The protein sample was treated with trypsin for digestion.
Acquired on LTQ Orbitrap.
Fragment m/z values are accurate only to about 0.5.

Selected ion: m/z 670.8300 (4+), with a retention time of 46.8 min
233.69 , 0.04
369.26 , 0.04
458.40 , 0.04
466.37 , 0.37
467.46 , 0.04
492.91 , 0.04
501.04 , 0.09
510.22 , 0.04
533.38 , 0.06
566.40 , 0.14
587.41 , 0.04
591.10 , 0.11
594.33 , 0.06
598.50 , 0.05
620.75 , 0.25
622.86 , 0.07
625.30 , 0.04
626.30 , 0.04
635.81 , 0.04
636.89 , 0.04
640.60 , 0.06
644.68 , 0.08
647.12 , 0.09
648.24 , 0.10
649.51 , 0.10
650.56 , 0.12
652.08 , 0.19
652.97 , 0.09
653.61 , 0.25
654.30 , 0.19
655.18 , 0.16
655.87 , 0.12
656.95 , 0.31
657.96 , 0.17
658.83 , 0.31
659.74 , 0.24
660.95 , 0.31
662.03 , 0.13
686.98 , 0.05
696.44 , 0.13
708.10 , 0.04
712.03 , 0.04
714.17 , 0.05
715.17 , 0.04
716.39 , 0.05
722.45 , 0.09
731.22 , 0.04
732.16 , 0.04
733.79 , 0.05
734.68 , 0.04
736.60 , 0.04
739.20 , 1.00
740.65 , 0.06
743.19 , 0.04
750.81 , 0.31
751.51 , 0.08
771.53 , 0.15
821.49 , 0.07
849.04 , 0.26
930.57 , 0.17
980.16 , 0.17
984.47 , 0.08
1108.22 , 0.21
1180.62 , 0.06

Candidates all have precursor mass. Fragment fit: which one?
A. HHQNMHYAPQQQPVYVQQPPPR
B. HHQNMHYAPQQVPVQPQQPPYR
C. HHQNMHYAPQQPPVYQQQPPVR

A - HHQNMHYAPQQQPVYVQQPPPR.

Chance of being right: 99%
Fragment assignments:
| m/z | ion |
|---|---|
| 369.26 | y3+ |
| 466.37 | y4+ |
| 233.69 | y4++ |
| 594.33 | y5+ |
| 722.45 | y6+ |
| 821.49 | y7+ |
| 984.47 | y8+ |
| 492.91 | y8++ |
| 1180.62 | y10+ |
| 591.10 | y10++ |
| 648.24 | b5+ |
| 510.22 | b8++ |
| 622.86 | b10++ |
| 686.98 | b11++ |
| 750.81 | b12++ |
| 501.04 | b12+++ |
| 849.04 | b14++ |
| 566.40 | b14+++ |
| 930.57 | b15++ |
| 620.75 | b15+++ |
| 980.16 | b16++ |
| 696.44 | b17+++ |
| 1108.22 | b18++ |
| 739.20 | b18+++ |
| 771.53 | b19+++ |
| 467.46 | y4+ M+1 |